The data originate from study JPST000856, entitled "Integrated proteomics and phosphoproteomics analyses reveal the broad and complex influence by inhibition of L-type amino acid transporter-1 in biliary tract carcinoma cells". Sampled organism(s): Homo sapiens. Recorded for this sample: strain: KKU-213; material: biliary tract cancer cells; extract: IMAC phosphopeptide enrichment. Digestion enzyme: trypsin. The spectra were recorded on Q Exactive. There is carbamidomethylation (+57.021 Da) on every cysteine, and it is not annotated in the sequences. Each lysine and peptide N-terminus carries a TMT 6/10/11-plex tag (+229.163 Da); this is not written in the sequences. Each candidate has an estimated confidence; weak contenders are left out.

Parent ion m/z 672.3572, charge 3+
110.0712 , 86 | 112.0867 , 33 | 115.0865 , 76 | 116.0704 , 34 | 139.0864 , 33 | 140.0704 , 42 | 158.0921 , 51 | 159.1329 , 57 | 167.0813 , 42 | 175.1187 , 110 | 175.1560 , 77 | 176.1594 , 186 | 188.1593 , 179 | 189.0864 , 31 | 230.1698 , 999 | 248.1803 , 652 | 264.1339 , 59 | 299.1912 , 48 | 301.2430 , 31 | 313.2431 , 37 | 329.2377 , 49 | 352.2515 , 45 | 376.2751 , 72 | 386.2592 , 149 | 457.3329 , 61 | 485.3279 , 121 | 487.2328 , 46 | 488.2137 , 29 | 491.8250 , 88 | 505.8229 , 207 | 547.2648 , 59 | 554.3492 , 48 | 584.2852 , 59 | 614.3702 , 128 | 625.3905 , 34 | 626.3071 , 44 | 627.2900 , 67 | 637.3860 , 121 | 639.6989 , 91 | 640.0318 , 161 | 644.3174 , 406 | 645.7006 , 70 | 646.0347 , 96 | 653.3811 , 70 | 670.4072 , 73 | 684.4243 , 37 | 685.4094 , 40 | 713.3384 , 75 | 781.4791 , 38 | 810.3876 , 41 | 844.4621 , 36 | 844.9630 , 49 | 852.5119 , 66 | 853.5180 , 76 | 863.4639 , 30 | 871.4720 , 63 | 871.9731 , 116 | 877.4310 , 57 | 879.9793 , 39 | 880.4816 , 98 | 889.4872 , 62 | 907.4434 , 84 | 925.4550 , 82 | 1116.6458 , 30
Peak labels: y(1) = 175.1187, y(5) = 547.2648, y(6) = 644.3174, b(4) = 653.3811, b(5)^2 = 505.8229, b(6)^2 = 554.3492, y(1)-17 = 158.0921, y(6)-18 = 626.3071, y(6)-17 = 627.2900, y(7)-98 = 713.3384, y(8)-98 = 810.3876, y(9)-98 = 907.4434, b(8)-98^2 = 637.3860, a(4) = 625.3905, precursor-98^3 = 639.6989, int PTQK = 684.4243, int PTQKP = 781.4791, immonium R-17 = 112.0867, whole tag = 230.1698, precursor-98^3 iso1 = 640.0318
Leading candidate: PPTQKPPS[+79.9663]PPMSGR
Estimated confidence: 99%
Modified residues: phosphorylation on S8
Molecular formula: C80[13C]8H146N21[15N]2O26PS
Monoisotopic mass: 2014.0477 Da
Error: +1.0 ppm
Explained intensity: 44%
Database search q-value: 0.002
Protein: Abl interactor 1 (ABI1, Q8IZP0)
Location: 176-189
Taxon: Homo sapiens
Cleavage: one end was not made by the enzyme